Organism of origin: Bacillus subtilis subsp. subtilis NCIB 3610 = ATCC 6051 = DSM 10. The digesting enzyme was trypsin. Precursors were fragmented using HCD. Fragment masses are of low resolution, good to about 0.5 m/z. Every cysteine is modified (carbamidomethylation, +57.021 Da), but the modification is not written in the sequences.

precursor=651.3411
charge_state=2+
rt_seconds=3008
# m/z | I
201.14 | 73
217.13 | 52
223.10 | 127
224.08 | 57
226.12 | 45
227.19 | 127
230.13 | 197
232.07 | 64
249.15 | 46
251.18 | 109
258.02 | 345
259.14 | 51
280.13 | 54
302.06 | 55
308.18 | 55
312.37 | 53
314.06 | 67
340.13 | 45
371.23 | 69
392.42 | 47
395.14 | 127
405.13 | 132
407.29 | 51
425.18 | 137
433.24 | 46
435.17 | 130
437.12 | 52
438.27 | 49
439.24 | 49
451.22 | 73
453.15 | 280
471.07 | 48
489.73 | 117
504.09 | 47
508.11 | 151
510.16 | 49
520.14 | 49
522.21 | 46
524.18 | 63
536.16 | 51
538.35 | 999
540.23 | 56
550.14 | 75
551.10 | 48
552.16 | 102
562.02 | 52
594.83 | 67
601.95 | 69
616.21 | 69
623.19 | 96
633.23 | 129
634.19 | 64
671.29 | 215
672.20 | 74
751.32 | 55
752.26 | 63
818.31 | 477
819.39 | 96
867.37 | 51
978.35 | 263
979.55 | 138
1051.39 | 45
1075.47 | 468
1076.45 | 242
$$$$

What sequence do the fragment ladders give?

The precursor ion (m/z 651.3411, charge 2+) has a neutral mass of 1300.668 Da.

y ions in order from the C-terminus, measured from water plus a proton (19.018):
y2 232.07: +213.05 = a gap (could be G + R, or N + V, in either order)
y3 395.14: +163.07 = Y
y4 508.11: +112.97 = L/I
y5 671.29: +163.18 = Y
y6 818.31: +147.02 = F
y7 978.35: +160.04 = C(+57.02)
y8 1075.47: +97.12 = P
Difference between MH+ and the last y ion: 226.20 = a gap (could be E + P, or L/I + L/I, in either order)

Sequence with mass gaps: [226.20 Da]PCFYLY[213.05 Da]. Read L as L or I.

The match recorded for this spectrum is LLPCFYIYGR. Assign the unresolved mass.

LL weighs 226.168, for the gap of 226.20.
GR weighs 213.123, for the gap of 213.05.
Total: 1300.664 Da calculated, 1300.668 Da from the precursor.

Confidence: 0.99
Marked peaks: y2 232.07; y3 395.14; y4 508.11; y5 671.29; y6 818.31; y7 978.35; y7 2+ 489.73; y8 1075.47; y8 2+ 538.35; y9 2+ 594.83; b2 227.19; y5 13C 672.20; y6 13C 819.39; y7 13C 979.55; y8 13C 1076.45